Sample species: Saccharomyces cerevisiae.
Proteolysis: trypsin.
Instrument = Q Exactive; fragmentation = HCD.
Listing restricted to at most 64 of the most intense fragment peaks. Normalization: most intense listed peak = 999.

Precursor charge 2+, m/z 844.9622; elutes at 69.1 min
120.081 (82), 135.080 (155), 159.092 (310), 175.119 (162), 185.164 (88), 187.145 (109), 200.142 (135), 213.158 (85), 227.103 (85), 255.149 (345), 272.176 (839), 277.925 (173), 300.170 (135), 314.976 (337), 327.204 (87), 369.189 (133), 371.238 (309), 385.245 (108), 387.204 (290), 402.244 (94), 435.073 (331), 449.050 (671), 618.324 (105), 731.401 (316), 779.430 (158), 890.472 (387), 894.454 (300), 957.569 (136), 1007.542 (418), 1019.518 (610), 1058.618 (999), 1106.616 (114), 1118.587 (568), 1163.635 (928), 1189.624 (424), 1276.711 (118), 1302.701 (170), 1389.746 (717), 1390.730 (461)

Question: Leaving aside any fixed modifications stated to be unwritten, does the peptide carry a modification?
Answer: No, nothing to report.

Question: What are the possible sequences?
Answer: WLSLAVEYNELPVR (probable, 90%)

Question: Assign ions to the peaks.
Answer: a2+ = 272.176; y12+ = 1389.746; y8+ = 1019.518; y9+ = 1118.587; y10+ = 1189.624; y7+ = 890.472; imm(W) = 159.092; y3+ = 371.238; b3+ = 387.204; y11+ = 1302.701; y1+ = 175.119; b2+ = 300.170; b3-H2O+ = 369.189; internal LSLA = 385.245

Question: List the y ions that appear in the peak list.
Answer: y1, y3, y7, y8, y9, y10, y11 and y12.